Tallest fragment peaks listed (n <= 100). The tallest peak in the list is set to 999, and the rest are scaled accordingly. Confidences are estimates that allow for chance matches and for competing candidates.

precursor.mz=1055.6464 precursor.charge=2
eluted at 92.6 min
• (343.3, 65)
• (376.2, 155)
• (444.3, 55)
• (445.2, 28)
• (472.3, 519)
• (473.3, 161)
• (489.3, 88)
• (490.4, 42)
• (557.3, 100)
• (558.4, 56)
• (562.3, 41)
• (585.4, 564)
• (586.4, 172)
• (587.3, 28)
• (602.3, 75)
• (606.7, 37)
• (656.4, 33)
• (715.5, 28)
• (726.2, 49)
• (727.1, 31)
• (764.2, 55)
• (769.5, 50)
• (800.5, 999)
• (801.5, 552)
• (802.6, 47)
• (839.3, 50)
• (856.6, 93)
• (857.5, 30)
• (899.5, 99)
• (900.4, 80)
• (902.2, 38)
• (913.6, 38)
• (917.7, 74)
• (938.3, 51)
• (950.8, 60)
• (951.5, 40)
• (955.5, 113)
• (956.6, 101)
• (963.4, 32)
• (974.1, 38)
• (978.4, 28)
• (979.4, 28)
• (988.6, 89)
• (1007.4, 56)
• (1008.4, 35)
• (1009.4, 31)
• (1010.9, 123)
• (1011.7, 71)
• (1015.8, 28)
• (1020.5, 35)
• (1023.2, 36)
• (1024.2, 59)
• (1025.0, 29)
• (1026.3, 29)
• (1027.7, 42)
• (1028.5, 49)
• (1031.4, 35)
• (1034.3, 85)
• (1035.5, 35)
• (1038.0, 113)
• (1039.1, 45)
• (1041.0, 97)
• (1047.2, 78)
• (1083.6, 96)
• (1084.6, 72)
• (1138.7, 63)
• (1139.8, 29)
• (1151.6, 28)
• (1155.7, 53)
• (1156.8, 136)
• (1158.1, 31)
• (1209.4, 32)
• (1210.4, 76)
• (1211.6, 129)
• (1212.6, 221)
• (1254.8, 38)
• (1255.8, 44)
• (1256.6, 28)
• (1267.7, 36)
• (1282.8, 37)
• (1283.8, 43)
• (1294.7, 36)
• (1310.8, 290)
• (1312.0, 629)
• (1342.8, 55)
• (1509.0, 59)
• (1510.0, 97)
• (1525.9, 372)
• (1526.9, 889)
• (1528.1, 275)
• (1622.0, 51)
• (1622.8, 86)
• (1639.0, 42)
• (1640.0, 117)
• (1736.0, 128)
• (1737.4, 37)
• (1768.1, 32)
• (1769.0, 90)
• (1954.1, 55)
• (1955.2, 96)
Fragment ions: 376.2 (y1 +K(+229.16)); 489.3 (y2 +I); 602.3 (y3 +I); 800.5 (y5 +PT); 899.5 (y6 +V); 1027.7 (y7 +Q); 1155.7 (y8 +Q); 1254.8 (y9 +V); 1525.9 (y12 +PSS); 1639.0 (y13 +I); 1768.1 (y14 +E); 343.3 (b1 +(+229.16)-I); 472.3 (b2 +E); 585.4 (b3 +I); 769.5 (b5 +PS); 856.6 (b6 +S); 955.5 (b7 +V); 1083.6 (b8 +Q); 1211.6 (b9 +Q); 1310.8 (b10 +V); 1138.7 (y8-NH3); 444.3 (a2); 557.3 (a3); 1282.8 (a10); 473.3 (b2 13C); 586.4 (b3 13C); 801.5 (y5 13C); 857.5 (b6 13C); 1084.6 (b8 13C); 1139.8 (y8-NH3 13C)
Call: (+229.16)-IEIPSSVQQVPTIIK(+229.16)
Conf.: 99%
Mods: a TMT 6/10/11-plex tag on the N-terminus and a TMT 6/10/11-plex tag on K15; Molecular formula: C91[13C]8H170N20[15N]2O27; Monoisotopic mass: 2109.2815 Da; Error: -1.5 ppm; Backbone bonds with an ion: 12 of 14; Measured neutral mass: 2109.278 Da; Cleavage: one end was not made by the enzyme; Residues the ladder does not order: P4-S5, P11-T12

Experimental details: organism=Homo sapiens. The sample: material: bronchoalveolar lavage fluid supernatant; mixed groups: active TB pretreatment and end of treatment in one TMT set; extract: albumin and IgG depleted, C18 StageTip fractionated peptides; fraction: fraction 7. Protease used: trypsin. Which instrument and fragmentation? Orbitrap Fusion Lumos and CID. Low-resolution MS/MS; allow 0.5 m/z on fragment masses.